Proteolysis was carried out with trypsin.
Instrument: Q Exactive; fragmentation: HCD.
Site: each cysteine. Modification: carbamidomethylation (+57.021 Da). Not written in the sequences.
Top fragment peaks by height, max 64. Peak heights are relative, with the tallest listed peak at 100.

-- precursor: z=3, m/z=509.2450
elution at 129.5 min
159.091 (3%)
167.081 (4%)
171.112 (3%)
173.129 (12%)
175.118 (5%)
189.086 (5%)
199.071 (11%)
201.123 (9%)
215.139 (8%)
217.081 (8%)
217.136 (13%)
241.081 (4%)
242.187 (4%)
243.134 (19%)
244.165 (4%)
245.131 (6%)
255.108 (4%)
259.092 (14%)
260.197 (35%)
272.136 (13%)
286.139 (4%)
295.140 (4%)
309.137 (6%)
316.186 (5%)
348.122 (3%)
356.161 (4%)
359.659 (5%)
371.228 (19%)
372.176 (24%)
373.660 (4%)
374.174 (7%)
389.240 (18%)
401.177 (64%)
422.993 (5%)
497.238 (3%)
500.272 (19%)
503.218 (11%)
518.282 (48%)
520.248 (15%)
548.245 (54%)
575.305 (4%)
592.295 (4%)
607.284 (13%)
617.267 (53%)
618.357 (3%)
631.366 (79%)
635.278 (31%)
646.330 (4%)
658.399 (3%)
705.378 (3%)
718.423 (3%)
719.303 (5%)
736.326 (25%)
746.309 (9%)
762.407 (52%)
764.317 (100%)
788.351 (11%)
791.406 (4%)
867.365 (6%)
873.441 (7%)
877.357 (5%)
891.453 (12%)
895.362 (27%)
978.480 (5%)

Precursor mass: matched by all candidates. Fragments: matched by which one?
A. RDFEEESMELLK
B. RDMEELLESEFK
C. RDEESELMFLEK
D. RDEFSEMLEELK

D
b and y ions with a match: 4 for A, 1 for B, 4 for C and 14 for D.

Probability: 99%
What each peak is:
- internal-SE-28, 189.09
- internal-SE-18, 199.07
- internal-LE-28, 215.14
- internal-SE, 217.08
- internal-ML-28, 217.14
- internal-EE-18, 241.08
- y2-18, 242.19
- internal-LE, 243.13
- internal-ML, 245.13
- b2-17, 255.11
- internal-EE, 259.09
- y2, 260.20
- b2, 272.14
- b5-18^2+, 309.14
- y5^2+, 316.19
- internal-SEM, 348.12
- internal-EML-18, 356.16
- y3-18, 371.23
- internal-LEE, 372.18
- b6-18^2+, 373.66
- internal-EML, 374.17
- y3, 389.24
- b3, 401.18
- y4-18, 500.27
- internal-EMLE, 503.22
- y4, 518.28
- a4, 520.25
- b4, 548.25
- a5, 607.28
- b5-18, 617.27
- y5, 631.37
- b5, 635.28
- a6, 736.33
- b6-18, 746.31
- y6, 762.41
- b6, 764.32
- a7, 867.37
- y7-18, 873.44
- b7-18, 877.36
- y7, 891.45
- b7, 895.36
- y8, 978.48